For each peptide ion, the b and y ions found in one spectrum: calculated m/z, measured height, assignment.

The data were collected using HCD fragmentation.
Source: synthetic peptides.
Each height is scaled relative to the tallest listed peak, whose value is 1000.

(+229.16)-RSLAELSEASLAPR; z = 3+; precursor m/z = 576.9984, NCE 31
- 343.209 [250] (y3)
- 393.737 [1000] (b5++)
- 450.279 [500] (b6++)
- 456.293 [250] (y4)
- 493.795 [500] (b7++)
- 543.325 [750] (y5)
- 558.317 [1000] (b8++)
- 593.835 [500] (b9++)
- 614.362 [750] (y6)
- 637.351 [500] (b10++)
- 693.893 [250] (b11++)
- 729.412 [250] (b12++)
- 743.405 [250] (y7)
- 786.467 [500] (b5)
- 830.437 [750] (y8)
- 943.521 [250] (y9)

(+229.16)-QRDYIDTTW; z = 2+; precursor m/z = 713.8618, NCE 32
- 205.097 [150] (y1)
- 306.145 [140] (y2)
- 396.714 [40] (b4++)
- 453.256 [30] (b5++)
- 510.769 [1000] (b6++)
- 561.293 [150] (b7++)
- 611.817 [170] (b8++)
- 629.357 [130] (b3)
- 905.504 [50] (b5)
- 1020.531 [230] (b6)
- 1121.579 [70] (b7)
- 1222.627 [90] (b8)

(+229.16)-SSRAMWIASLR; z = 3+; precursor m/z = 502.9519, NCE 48
- 175.119 [1000] (y1)
- 280.671 [276] (b3++)
- 288.203 [92] (y2)
- 316.190 [66] (b4++)
- 317.202 [158] (b1)
- 375.235 [132] (y3)
- 381.710 [171] (b5++)
- 404.234 [132] (b2)
- 446.272 [460] (y4)
- 474.260 [39] (y8++)
- 474.750 [355] (b6++)
- 531.292 [171] (b7++)
- 559.356 [290] (y5)
- 566.810 [92] (b8++)
- 610.326 [13] (b9++)
- 631.372 [13] (b4)
- 666.868 [13] (b10++)
- 762.413 [39] (b5)
- 876.476 [92] (y7)
- 947.513 [66] (y8)
- 948.492 [79] (b6)

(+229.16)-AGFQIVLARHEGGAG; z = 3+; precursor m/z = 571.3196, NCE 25
- 120.081 [14] (imm. F)
- 147.076 [71] (y2)
- 204.098 [29] (y3)
- 261.119 [71] (y4)
- 342.165 [29] (y7++)
- 358.229 [43] (b2)
- 377.683 [86] (y8++)
- 390.162 [100] (y5)
- 434.225 [286] (y9++)
- 483.759 [343] (y10++)
- 505.297 [200] (b3)
- 527.221 [100] (y6)
- 540.301 [143] (y11++)
- 593.369 [371] (b9++)
- 633.356 [1000] (b4)
- 661.898 [443] (b10++)
- 683.322 [171] (y7)
- 726.420 [257] (b11++)
- 746.440 [785] (b5)
- 754.359 [543] (y8)
- 754.930 [57] (b12++)
- 783.441 [129] (b13++)
- 845.508 [243] (b6)
- 867.443 [871] (y9)
- 966.512 [414] (y10)
- 1079.596 [86] (y11)

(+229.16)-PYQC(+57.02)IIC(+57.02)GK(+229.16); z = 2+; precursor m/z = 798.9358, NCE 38
- 327.223 [60] (b1)
- 376.276 [630] (y1)
- 433.297 [500] (y2)
- 490.286 [520] (b2)
- 593.328 [1000] (y3)
- 618.345 [560] (b3)
- 706.412 [620] (y4)
- 778.376 [730] (b4)
- 819.496 [220] (y5)
- 891.460 [500] (b5)
- 979.527 [290] (y6)
- 1004.544 [320] (b6)
- 1107.585 [120] (y7)
- 1164.574 [80] (b7)
- 1221.596 [50] (b8)
- 1270.649 [50] (y8)

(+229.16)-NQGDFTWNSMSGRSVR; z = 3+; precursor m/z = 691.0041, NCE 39
- 175.119 [696] (y1)
- 274.187 [43] (y2)
- 344.213 [261] (b1)
- 361.219 [130] (y3)
- 440.227 [304] (y8++)
- 472.272 [130] (b2)
- 529.293 [87] (b3)
- 590.288 [43] (y10++)
- 644.320 [1000] (b4)
- 714.346 [304] (y12++)
- 791.389 [304] (b5)
- 879.447 [43] (y8)
- 892.436 [391] (b6)
- 948.947 [87] (b15++)

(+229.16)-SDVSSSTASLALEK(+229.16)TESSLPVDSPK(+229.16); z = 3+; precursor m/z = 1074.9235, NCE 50
- 317.202 [210] (b1)
- 376.276 [320] (y1)
- 432.229 [1000] (b2)
- 473.328 [330] (y2)
- 531.298 [240] (b3)
- 560.361 [210] (y3)
- 618.330 [180] (b4)
- 675.387 [50] (y4)
- 705.362 [130] (b5)
- 792.394 [110] (b6)
- 871.509 [60] (y6)
- 893.441 [110] (b7)
- 964.478 [90] (b8)
- 1051.510 [120] (b9)
- 1164.595 [40] (b10)
- 1235.632 [60] (b11)